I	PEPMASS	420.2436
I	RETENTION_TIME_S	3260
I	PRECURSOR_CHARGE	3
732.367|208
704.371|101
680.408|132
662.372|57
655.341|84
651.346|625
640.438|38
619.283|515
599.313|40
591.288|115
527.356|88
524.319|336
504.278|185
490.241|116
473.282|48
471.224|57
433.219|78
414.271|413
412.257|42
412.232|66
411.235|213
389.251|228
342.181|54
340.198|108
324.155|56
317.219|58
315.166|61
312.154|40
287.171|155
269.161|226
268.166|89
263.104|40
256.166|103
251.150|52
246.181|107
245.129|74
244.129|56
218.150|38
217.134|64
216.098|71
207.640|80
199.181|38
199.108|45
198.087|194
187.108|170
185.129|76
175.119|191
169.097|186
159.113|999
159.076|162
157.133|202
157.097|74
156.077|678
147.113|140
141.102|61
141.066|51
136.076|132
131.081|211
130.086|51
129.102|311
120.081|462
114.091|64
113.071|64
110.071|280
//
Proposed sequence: RFEGEILPAVK
Match confidence: very strong, 99%
PTMs: none | Cleavages seen: 8 of 10 | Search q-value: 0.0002 | Termini: one end was not made by the enzyme
Fragment matches: 120.08: immonium F, 129.10: y1-H2O+, 130.09: y1-NH3+, 147.11: y1+, 159.11: y3++, 207.64: y4++, 246.18: y2+, 268.17: internal PAV, 317.22: y3+, 414.27: y4+, 433.22: b3+, 490.24: b4+, 527.36: y5+, 591.29: a5+, 619.28: b5+, 640.44: y6+, 704.37: a6+, 732.37: b6+

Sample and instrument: Peptides were generated by digestion with trypsin. Note that the data were acquired on Orbitrap Exploris 480 with HCD fragmentation.